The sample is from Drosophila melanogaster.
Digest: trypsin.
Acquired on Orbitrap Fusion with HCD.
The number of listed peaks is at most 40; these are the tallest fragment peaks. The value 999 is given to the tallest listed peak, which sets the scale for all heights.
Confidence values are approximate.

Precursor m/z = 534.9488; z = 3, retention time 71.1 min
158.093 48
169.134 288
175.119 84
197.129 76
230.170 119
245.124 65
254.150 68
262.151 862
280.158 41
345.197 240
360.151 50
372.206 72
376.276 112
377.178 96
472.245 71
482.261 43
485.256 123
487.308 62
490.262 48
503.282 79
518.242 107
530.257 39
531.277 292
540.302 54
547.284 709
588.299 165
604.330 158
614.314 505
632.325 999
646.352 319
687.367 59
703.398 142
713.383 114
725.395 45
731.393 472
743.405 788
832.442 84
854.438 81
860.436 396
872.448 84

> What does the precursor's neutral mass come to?
(m/z − 1.00728) × 3 = 1601.825 Da.

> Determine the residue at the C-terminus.
Arginine (R).

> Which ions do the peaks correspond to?
158.093 [y1-NH3], 169.134 [int PV-CO], 175.119 [y1], 197.129 [int PV], 230.170 [whole tag], 245.124 [y2-NH3], 254.150 [int PVG], 262.151 [y2], 345.197 [b1], 360.151 [y3-NH3], 372.206 [y7(2+)], 377.178 [y3], 482.261 [int PVGLD], 490.262 [y4], 503.282 [a2], 530.257 [y5-NH3], 531.277 [b2], 547.284 [y5], 604.330 [a3], 614.314 [b3-H2O], 632.325 [b3], 646.352 [y6], 703.398 [a4], 713.383 [b4-H2O], 725.395 [y7-H2O], 731.393 [b4], 743.405 [y7], 832.442 [a5], 854.438 [y8-H2O], 860.436 [b5], 872.448 [y8]

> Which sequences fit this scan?
[TMT6plex]-DWTVEPVGLDSR [confident, 99%]

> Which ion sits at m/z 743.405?
That's y7 at m/z 743.405, in other words the last 7 residues (PVGLDSR), charge 1+.

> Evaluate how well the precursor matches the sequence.
Theory gives m/z 534.9490; the error is then -0.4 ppm.